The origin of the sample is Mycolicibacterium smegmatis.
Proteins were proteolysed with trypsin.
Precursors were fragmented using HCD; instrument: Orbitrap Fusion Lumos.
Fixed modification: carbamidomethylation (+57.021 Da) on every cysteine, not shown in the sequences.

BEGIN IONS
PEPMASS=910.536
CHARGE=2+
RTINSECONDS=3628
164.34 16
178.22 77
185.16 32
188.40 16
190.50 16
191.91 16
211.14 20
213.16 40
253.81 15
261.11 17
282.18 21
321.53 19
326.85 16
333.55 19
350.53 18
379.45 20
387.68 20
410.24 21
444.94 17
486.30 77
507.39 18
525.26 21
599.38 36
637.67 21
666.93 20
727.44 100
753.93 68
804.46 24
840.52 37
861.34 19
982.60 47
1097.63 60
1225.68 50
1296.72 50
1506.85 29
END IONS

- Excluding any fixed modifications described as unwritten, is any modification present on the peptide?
  No modifications to list.

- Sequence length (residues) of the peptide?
  Residues: 18.

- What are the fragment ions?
  185.16: a2, 211.14: int(PL), 213.16: b2, 282.18: int(PLA), 486.30: y4, 525.26: int(PLAQD), 599.38: y5, 727.44: y7, 753.93: y15(2+), 804.46: y16(2+), 840.52: y8, 982.60: y10, 1097.63: y11, 1225.68: y12, 1296.72: y13, 1506.85: y15

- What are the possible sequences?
  LVTPLAQDAALGALPTLR
Est. probability: 99%